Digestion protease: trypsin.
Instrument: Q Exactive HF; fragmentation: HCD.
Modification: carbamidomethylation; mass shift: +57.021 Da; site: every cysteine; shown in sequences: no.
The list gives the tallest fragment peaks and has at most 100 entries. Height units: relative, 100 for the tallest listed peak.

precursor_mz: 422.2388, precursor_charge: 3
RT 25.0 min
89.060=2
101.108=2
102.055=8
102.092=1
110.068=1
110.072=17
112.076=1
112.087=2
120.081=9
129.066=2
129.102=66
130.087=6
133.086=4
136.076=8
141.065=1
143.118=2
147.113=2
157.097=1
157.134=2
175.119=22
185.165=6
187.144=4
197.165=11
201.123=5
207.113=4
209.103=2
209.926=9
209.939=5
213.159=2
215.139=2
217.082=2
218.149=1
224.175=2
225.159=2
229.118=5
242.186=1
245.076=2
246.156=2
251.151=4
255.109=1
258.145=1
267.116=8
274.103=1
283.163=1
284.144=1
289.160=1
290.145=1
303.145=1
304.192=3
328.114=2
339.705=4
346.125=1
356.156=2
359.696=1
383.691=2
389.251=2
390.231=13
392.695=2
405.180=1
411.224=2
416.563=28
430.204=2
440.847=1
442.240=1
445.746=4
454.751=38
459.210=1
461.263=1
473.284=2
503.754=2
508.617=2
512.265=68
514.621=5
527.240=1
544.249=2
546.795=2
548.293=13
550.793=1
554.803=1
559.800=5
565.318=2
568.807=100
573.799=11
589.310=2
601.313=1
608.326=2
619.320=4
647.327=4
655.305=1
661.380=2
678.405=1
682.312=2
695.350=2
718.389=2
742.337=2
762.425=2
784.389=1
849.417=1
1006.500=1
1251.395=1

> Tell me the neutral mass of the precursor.
In daltons, 1263.695, from (m/z − 1.00728) × 3.

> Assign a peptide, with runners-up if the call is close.
KLDETISFRR
Conf.: 99%
Runners-up: none close

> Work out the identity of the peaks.
y1	175.119
y4	565.318
y4++	283.163
y5	678.405
y5++	339.705
y6++	390.231
y7++	454.751
y8++	512.265
y9++	568.807
b2	242.186
y3-NH3	461.263
y4-NH3	548.293
y5-NH3	661.380
y6-NH3	762.425
y7-H2O++	445.746
y8-NH3	1006.500
y8-NH3++	503.754
y9-H2O++	559.800
b2-H2O	224.175
b2-NH3	225.159
a1	101.108
precursor-NH3+++	416.563
internal TI-CO	187.144
internal IS	201.123
internal TI	215.139
internal DE-CO	217.082
internal LD	229.118
internal DE	245.076
internal DET-H2O	328.114
internal DET	346.125
internal LDET	459.210
E immonium	102.055
R-NH3 immonium	112.087
F immonium	120.081